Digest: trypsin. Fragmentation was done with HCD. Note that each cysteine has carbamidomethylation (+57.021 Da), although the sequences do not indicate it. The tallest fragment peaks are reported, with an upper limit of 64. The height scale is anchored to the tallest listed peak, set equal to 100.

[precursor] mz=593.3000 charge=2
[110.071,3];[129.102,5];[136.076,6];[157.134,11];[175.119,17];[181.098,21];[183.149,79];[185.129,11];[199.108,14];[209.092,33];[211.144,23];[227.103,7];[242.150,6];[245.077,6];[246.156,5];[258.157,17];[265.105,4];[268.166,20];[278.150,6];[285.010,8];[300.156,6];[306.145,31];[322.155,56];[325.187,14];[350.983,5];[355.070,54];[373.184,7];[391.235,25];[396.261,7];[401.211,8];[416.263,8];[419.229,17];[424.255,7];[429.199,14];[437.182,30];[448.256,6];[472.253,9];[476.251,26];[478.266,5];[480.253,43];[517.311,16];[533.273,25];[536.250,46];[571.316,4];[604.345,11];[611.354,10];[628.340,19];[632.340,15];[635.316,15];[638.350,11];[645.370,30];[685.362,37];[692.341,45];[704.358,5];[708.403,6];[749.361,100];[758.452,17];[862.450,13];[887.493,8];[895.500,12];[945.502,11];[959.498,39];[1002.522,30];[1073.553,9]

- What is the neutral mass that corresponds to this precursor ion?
  1184.585 Da; that is (m/z − 1.00728) times 2.

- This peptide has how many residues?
  11 residues.

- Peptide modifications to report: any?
  Yes. Present: oxidation on M10.

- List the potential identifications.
  EPPLGGVVDM[+15.9949]R
Confidence: almost certain, 99%
Could also be: none

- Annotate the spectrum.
  y1: 175.119
int. PL-CO: 183.149
a2: 199.108
b2-H2O: 209.092
int. PL: 211.144
b2: 227.103
y2-CH4SO: 258.157
int. PLG: 268.166
b3-H2O: 306.145
y2: 322.155
int. PLGG: 325.187
y3-CH4SO: 373.184
b4-H2O: 419.229
int. PLGGV: 424.255
y3: 437.182
y9-CH4SO++: 448.256
y4-CH4SO: 472.253
b5-H2O: 476.251
y9++: 480.253
b6-H2O: 533.273
y4: 536.250
y5-CH4SO: 571.316
y6-CH4SO: 628.340
b7-H2O: 632.340
y5: 635.316
y7-CH4SO: 685.362
y6: 692.341
y7: 749.361
y8: 862.450
y9-CH4SO: 895.500
y9: 959.498

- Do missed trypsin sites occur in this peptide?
  None.

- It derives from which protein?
  SHC-transforming protein 1 (SHC1, P29353), residues 357 to 367.

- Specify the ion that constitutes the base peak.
  m/z 749.361 represents y7, namely the last 7 residues (GGVVDMR), charge 1+.